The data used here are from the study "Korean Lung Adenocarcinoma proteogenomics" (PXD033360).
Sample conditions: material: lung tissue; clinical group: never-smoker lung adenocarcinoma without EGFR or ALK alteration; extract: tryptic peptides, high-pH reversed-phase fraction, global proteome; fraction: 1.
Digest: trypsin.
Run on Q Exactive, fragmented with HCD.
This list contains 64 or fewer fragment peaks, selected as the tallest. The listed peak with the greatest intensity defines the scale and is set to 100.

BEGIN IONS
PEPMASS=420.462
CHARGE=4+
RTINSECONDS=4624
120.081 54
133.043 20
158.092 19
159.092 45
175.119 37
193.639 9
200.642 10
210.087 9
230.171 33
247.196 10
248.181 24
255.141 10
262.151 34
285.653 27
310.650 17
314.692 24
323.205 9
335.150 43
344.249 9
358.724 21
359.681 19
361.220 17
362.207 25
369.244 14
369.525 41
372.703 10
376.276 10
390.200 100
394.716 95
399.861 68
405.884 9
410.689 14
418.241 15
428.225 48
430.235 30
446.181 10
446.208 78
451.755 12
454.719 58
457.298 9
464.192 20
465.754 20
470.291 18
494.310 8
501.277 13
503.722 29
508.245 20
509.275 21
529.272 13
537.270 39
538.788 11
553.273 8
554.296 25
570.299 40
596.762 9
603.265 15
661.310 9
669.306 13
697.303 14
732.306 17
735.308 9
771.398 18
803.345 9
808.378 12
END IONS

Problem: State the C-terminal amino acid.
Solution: Arginine, i.e. R.

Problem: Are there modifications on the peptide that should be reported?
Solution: Yes, it bears a TMT 6/10/11-plex tag on the N-terminus and carbamidomethylation on C10.

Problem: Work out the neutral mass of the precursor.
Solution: 1677.819 Da; that is (m/z − 1.00728) times 4.

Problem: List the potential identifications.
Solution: (+229.16)-RTWDAAEREC(+57.02)R (0.99)

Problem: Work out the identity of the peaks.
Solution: 394.72 is b4(2+) | 446.21 is y7(2+) | 428.23 is AAER internal | 159.09 is W immonium | 335.15 is y2 | 175.12 is y1 | 230.17 is whole tag | 430.24 is b5(2+) | 503.72 is y8(2+) | 133.04 is C(cam) immonium | 465.75 is b6(2+) | 464.19 is y3 | 158.09 is y1-NH3 | 771.40 is b4-NH3 | 470.29 is b2-NH3 | 310.65 is y4(2+) | 732.31 is y5-NH3 | 603.27 is y4-NH3 | 410.69 is y6(2+) | 446.18 is y3-H2O | 596.76 is y9(2+) | 193.64 is b1(2+) | 803.35 is y6-NH3 | 405.88 is b8(3+)

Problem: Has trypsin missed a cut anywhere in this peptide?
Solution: Count: 2. Location: after R1 and R8.

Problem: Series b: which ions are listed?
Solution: b1, b4, b5, b6 and b8.

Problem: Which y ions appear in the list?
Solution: y1, y2, y3, y4, y6, y7, y8 and y9.